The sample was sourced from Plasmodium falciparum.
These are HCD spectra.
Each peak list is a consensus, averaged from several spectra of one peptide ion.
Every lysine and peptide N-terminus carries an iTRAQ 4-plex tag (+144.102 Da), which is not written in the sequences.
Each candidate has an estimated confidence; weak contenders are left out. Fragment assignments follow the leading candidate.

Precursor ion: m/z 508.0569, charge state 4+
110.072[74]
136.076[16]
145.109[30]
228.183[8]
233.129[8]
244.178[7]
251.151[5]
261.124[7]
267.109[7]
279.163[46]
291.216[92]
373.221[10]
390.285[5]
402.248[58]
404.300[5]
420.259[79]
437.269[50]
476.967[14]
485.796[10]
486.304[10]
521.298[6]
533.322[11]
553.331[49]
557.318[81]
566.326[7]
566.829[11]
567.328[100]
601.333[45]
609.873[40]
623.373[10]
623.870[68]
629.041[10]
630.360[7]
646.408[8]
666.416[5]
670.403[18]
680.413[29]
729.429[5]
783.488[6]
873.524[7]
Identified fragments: 110.072: imm(H), 136.076: imm(Y), 145.109: cleaved tag, 233.129: internal PY-CO, 244.178: b1, 251.151: internal IH, 261.124: internal PY, 267.109: internal HE, 279.163: y3^2+, 291.216: y1, 373.221: b2, 402.248: y2-H2O, 420.259: y2, 437.269: b5^2+, 476.967: y9^3+, 485.796: b6^2+, 486.304: b3, 533.322: internal KPY, 557.318: y3, 567.328: b7^2+, 601.333: b4, 623.870: b8^2+, 630.360: internal ELDK, 646.408: internal KPYI, 670.403: y4, 680.413: b9^2+, 783.488: y5, 873.524: b5
Rank 1: VELDKPYILIHEK
P(correct): 99%
Modified residues: only the fixed ones
Chemical formula: C87[13C]9H157N20[15N]3O24
Calculated monoisotopic mass: 2028.1985 Da
Explained intensity: 85%
Order not shown by the fragments: none